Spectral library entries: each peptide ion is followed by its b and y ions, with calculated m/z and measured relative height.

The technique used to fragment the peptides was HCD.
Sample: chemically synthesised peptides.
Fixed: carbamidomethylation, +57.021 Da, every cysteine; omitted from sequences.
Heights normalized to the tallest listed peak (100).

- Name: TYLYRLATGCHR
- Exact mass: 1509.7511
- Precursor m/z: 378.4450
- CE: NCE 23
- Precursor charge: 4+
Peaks
156.593=1 y2++
175.119=3 y1+
236.608=2 y3++
265.118=10 b2+
265.119=10 y4++
312.178=3 y2+
315.642=5 y5++
324.172=1 y8+++
351.161=1 y6++
378.526=21 y9+++
416.221=100 y10+++
470.575=25 y11+++
472.209=3 y3+
485.754=5 y8++
529.230=9 y4+
567.285=44 y9++
623.827=12 y10++
630.278=7 y5+
701.315=1 y6+
814.399=1 y7+

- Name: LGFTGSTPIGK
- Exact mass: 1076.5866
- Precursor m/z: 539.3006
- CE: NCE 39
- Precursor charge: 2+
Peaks
147.113=4 y1+
171.113=17 b2+
204.134=45 y2+
317.218=8 y3+
318.181=4 b3+
380.714=1 y8++
414.271=100 y4+
419.229=1 b4+
515.319=11 y5+
602.351=8 y6+
659.372=40 y7+
760.420=37 y8+
907.488=4 y9+
964.510=16 y10+

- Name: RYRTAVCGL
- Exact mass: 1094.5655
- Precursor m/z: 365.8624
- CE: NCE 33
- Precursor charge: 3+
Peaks
132.102=59 y1+
189.123=24 y2+
238.640=10 b3++
289.164=21 b4++
320.172=2 b2+
324.682=100 b5++
349.154=2 y3+
374.217=63 b6++
454.232=72 b7++
482.743=42 b8++
577.320=3 b4+
648.358=10 b5+
747.426=6 b6+
907.457=2 b7+

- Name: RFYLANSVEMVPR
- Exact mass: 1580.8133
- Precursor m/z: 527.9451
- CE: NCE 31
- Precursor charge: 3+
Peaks
175.119=5 y1+
186.124=1 y3++
251.644=1 y4++
272.172=22 y2+
290.666=1 b4++
304.177=1 b2+
316.165=1 y5++
326.184=4 b5++
365.699=1 y6++
371.240=13 y3+
383.206=2 b6++
409.215=1 y7++
426.722=12 b7++
467.240=9 b3+
502.281=41 y4+
558.298=1 y10++
580.324=22 b4+
631.323=100 y5+
651.361=29 b5+
730.392=12 y6+
765.404=21 b6+
817.424=7 y7+
852.436=24 b7+
931.467=2 y8+
951.505=5 b8+
1080.547=3 b9+

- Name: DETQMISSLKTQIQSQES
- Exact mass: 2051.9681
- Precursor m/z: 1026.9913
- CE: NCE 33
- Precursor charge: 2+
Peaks
106.050=15 y1+
245.077=89 b2+
346.124=49 b3+
363.151=31 y3+
450.183=11 y4+
474.183=64 b4+
578.242=11 y5+
605.224=100 b5+
718.308=20 b6+
1048.527=27 y9+
1248.643=17 y11+
1335.675=26 y12+

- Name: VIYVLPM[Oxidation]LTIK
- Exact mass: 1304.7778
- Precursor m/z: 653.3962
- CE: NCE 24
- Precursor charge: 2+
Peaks
147.113=2 y1+
213.160=55 b2+
260.197=1 y2+
359.712=1 y6++
361.245=3 y3+
376.223=53 b3+
416.254=8 y7++
465.788=1 y8++
474.329=1 y4+
475.292=35 b4+
547.320=21 y9++
588.376=12 b5+
603.862=2 y10++
621.364=1 y5+
718.417=100 y6+
831.501=51 y7+
930.569=31 y8+
945.548=1 b8+
1046.595=1 b9+
1093.633=69 y9+
1159.680=1 b10+
1206.717=1 y10+